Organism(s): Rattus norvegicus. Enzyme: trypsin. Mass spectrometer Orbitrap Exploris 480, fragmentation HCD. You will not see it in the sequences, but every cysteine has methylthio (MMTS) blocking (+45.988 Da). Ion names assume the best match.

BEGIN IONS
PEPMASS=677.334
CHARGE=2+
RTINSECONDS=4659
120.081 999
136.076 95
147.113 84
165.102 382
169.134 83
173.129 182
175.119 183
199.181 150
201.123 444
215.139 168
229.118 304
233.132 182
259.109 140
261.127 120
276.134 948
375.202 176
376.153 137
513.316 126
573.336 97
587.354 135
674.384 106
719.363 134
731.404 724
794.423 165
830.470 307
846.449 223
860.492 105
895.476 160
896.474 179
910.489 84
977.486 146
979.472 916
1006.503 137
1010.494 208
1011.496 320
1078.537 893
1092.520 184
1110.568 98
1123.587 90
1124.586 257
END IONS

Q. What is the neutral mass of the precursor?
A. 1352.653 Da, which is the difference m/z − 1.00728 multiplied by 2.

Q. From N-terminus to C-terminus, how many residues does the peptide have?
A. 12 amino acid residues.

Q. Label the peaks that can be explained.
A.
mz,ion
175.12,y1 +R
587.35,y5
674.38,y6 +S
731.40,y7 +G
830.47,y8 +V
979.47,y9 +C
1078.54,y10 +V
276.13,b2 +FQ
375.20,b3 +V
259.11,b2-NH3
215.14,int TL
120.08,imm. F

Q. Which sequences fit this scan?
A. FQVCVGSPTTLR
Confidence: 99%

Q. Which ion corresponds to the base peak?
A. The signal at m/z 120.081 corresponds to imm. F, namely the immonium ion of phenylalanine.

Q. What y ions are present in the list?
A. y1, y5, y6, y7, y8, y9 and y10.